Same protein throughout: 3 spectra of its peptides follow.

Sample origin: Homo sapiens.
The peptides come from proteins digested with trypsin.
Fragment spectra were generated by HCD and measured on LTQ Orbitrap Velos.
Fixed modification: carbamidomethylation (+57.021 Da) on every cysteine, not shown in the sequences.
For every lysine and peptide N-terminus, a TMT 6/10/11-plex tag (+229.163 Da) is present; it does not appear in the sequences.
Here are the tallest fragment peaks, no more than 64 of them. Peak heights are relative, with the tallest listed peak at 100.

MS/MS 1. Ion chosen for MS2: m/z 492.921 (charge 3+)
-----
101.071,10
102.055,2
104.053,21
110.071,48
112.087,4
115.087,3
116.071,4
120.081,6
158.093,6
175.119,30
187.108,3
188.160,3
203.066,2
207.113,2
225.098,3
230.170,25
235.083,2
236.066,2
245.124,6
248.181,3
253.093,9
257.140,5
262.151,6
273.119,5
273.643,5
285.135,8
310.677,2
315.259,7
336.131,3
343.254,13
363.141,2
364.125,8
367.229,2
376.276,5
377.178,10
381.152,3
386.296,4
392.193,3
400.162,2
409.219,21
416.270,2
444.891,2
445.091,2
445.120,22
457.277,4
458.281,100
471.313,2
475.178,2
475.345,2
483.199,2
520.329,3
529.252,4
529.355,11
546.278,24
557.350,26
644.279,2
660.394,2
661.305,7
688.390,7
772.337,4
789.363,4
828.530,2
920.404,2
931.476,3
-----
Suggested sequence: LDVMQDHFSR, probability 0.99
Assignments:
- b2, 458.281
- immonium H, 110.071
- y1, 175.119
- b3, 557.350
- cleaved tag, 230.170
- y4, 546.278
- y3, 409.219
- immonium M, 104.053
- b1, 343.254
- a3, 529.355
- immonium Q, 101.071
- DH internal, 253.093
- HF internal, 285.135
- b4, 688.390
- y5, 661.305
- a1, 315.259
- y2, 262.151
- y1-NH3, 158.093
- y2-NH3, 245.124
- immonium F, 120.081
- HF-CO internal, 257.140
- y4^2, 273.643
- y6, 789.363
- immonium R-NH3, 112.087
- y6-NH3, 772.337
- y4-NH3, 529.252
- b6, 931.476
- QDH internal, 381.152
- DH-CO internal, 225.098
- y3-NH3, 392.193
- a4, 660.394
- DHF internal, 400.162
- y7, 920.404
- y5-NH3, 644.279

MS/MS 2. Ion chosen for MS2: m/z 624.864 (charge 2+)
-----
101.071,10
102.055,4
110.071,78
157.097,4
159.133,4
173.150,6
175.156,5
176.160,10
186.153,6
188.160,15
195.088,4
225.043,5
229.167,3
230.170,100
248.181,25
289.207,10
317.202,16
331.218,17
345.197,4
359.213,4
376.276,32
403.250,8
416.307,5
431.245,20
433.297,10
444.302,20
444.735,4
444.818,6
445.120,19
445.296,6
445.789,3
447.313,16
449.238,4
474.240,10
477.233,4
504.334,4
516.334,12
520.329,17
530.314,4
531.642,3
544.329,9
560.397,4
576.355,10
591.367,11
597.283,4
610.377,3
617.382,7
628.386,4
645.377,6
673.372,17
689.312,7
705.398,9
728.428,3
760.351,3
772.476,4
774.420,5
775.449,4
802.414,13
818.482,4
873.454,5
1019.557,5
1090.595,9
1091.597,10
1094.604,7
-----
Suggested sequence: SNLEEAK, probability 0.99
Assignments:
- cleaved tag, 230.170
- y1, 376.276
- b2, 431.245
- b4, 673.372
- b1, 317.202
- y2, 447.313
- b5, 802.414
- a3, 516.334
- y3, 576.355
- a1, 289.207
- y4, 705.398
- b3, 544.329
- a2, 403.250
- a4, 645.377
- a5, 774.420
- b6, 873.454
- immonium E, 102.055
- y5, 818.482

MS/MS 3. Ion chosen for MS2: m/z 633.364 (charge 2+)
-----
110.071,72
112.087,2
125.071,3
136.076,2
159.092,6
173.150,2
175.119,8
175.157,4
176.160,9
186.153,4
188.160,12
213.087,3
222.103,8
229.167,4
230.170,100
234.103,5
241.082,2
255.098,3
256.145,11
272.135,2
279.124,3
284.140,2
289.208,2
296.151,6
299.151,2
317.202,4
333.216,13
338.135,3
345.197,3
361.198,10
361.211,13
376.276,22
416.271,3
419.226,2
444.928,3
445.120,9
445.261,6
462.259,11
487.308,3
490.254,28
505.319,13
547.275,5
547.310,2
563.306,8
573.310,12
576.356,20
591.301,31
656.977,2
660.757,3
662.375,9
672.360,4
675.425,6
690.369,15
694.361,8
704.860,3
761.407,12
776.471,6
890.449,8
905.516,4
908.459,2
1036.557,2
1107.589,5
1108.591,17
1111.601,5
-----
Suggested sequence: METVAEK, probability 0.99
Assignments:
- cleaved tag, 230.170
- b3, 591.301
- b2, 490.254
- y1, 376.276
- y3, 576.356
- b4, 690.369
- y2, 505.319
- a1, 333.216
- b1, 361.211
- b5, 761.407
- a2, 462.259
- a4, 662.375
- a3, 563.306
- b6, 890.449
- y4, 675.425
- y5, 776.471
- y6, 905.516
- b4-H2O, 672.360
- y2-H2O, 487.308

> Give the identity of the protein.
Clusterin (CLU, P10909).

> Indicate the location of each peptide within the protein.
SNLEEAK (72-78), LDVMQDHFSR (173-182), METVAEK (431-437).

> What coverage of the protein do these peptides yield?
Residues covered: 24; residues in the protein: 449; coverage: 5%.